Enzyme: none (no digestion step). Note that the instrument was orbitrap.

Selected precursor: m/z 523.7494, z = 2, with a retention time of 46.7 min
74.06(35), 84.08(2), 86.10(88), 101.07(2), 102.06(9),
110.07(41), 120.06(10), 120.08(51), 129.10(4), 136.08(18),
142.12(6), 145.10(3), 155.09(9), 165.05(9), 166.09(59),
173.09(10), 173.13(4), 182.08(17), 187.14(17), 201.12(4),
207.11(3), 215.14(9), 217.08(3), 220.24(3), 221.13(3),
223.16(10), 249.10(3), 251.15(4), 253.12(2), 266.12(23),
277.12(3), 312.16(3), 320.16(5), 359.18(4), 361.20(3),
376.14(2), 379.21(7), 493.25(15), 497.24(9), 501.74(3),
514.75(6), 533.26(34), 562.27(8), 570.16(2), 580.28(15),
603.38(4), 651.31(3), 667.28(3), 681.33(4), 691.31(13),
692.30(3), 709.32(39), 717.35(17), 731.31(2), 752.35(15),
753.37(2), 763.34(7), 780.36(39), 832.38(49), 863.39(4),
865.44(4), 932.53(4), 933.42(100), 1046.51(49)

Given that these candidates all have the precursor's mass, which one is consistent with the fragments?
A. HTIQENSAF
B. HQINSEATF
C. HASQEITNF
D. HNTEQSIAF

B fits best.

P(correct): 99%
Peak identities:
74.06  imm(T)
86.10  imm(L/I)
101.07  imm(Q)
102.06  imm(E)
110.07  imm(H)
120.08  imm(F)
145.10  internal-AT-28
166.09  y1
173.09  internal-AT
217.08  internal-SE
249.10  b2-17
266.12  b2
320.16  y3-18
361.20  b3-18
379.21  b3
493.25  b4
562.27  b5-18
580.28  b5
681.33  a6
691.31  b6-18
692.30  b6-17
709.32  b6
763.34  b7-17
780.36  b7
863.39  b8-18